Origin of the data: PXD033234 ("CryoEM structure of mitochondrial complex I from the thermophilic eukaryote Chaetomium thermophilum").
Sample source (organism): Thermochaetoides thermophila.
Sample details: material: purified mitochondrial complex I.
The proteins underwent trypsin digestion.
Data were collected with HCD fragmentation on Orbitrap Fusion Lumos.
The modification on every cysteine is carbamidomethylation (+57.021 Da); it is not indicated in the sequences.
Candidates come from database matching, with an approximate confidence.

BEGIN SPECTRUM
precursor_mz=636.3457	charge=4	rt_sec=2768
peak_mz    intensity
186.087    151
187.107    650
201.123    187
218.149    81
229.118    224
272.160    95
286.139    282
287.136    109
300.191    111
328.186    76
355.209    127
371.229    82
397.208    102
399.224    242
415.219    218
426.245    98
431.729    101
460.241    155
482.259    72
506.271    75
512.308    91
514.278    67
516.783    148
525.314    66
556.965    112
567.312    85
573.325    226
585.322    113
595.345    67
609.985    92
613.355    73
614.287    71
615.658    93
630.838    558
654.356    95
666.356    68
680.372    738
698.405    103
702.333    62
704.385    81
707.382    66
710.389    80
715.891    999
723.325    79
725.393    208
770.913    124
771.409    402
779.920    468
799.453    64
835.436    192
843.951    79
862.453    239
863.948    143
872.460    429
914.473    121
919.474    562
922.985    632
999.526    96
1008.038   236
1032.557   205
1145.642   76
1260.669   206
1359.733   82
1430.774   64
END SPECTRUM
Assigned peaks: y2 +AK 218.149; y3 +H 355.209; y4 +A 426.245; y5 +V 525.314; y6 +E 654.356; y7 +A 725.393; y8 +H 862.453; y8++ 431.729; y9 +G 919.474; y9++ 460.241; y10 +L 1032.557; y10++ 516.783; y11 +L 1145.642; y11++ 573.325; y12 +D 1260.669; y12++ 630.838; y13 +V 1359.733; y13++ 680.372; y14 +A 1430.774; y14++ 715.891; y15++ +Q 779.920; y16++ +Q 843.951; y17++ +G 872.460; y18++ +T 922.985; y18+++ 615.658; y20++ +GL 1008.038; b2 +SV 187.107; b3 +L 300.191; b4 +D 415.219; b6 +LG 585.322; b7 +L 698.405; b8 +T 799.453; y2-NH3 201.123; y7-H2O 707.382; y15-H2O++ 770.913; y15-NH3++ 771.409; y16-NH3++ 835.436; y17-NH3++ 863.948; y18-NH3++ 914.473; y20-NH3++ 999.526; b4-H2O 397.208; b6-H2O 567.312; GQ internal 186.087; LD internal 229.118; GLT internal 272.160; DLG internal 286.139; TGQ internal 287.136; VLD internal 328.186; LDLG internal 399.224
Putative peptide: SVLDLGLTGQQAVDLLGHAEVAHAK
Estimated probability: 99%
Precursor mass error: -0.6 ppm
Explained intensity: 90%
Bond coverage: 22 of 24
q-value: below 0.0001
Protein match: UDP-glucose-glycoprotein glucosyltransferase-like protein (CTHT_0048990, G0SB58)
Protein positions: 383-407
Precursor neutral mass: 2541.354 Da